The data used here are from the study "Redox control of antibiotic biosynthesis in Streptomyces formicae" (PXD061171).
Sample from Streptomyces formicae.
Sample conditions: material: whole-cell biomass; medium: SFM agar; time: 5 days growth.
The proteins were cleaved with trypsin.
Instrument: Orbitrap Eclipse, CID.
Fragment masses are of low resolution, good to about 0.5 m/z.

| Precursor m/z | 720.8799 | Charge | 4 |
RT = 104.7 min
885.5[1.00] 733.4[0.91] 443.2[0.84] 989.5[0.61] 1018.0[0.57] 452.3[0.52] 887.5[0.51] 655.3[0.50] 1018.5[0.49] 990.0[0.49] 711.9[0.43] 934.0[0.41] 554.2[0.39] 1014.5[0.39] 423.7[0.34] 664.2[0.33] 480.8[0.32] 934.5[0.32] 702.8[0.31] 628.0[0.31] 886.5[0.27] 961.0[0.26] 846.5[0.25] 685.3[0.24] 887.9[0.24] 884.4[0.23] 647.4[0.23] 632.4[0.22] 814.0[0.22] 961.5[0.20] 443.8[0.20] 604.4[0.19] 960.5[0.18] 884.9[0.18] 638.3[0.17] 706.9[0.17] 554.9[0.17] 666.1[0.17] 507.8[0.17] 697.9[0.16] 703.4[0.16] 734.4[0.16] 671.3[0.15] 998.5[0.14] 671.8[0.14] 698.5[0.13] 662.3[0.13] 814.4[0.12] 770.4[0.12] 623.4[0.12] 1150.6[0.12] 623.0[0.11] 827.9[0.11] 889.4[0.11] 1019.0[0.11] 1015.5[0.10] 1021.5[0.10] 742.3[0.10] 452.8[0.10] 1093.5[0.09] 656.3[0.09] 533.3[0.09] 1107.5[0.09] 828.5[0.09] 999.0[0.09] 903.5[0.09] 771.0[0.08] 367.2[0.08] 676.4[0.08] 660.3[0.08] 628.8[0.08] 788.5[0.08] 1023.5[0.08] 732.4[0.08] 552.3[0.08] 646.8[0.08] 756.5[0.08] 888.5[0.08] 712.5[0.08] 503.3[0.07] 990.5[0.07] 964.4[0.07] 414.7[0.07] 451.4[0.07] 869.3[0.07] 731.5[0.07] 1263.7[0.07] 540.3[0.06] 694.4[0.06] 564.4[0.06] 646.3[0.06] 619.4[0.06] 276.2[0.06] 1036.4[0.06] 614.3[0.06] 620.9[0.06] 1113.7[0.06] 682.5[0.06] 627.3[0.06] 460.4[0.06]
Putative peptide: (tmtpro)-EVAEIGGFFDGLDLVEPGVEQVTR (prob. 99%)
Mods: a TMTpro tag on the N-terminus | Formula: C123[13C]7H203N29[15N]2O42 | Monoisotopic mass: 2879.4877 Da | Mass error: +1.0 ppm | Backbone bonds with an ion: 19 of 23 | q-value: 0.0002 | Protein match: S-adenosyl methyltransferase (KY5_6583c, A0A291QIR1) | Position in protein: 237-260 | Observed mass: 2879.490 Da | Order taken from the database: E1-V2, G11-L12, Q21-V22, T23-R24
Peak identities: 276.2 (y2); 503.3 (y4); 507.8 (y9^2); 533.3 (b2); 604.4 (b3); 614.3 (y5-H2O); 632.4 (y5); 671.3 (y12^2); 731.5 (y6); 733.4 (b4); 734.4 (b4 M+1); 756.5 (y14^2); 770.4 (b12^2 or y7-H2O); 788.5 (y7); 814.0 (y15^2); 827.9 (b13^2); 846.5 (b5); 885.5 (y8); 886.5 (y8 M+1); 887.5 (y16^2); 903.5 (b6); 934.0 (b15^2); 960.5 (b7); 961.0 (y17^2); 989.5 (y18^2); 998.5 (b16^2); 1014.5 (y9); 1015.5 (y9 M+1); 1018.0 (y19^2); 1107.5 (b8); 1113.7 (y10)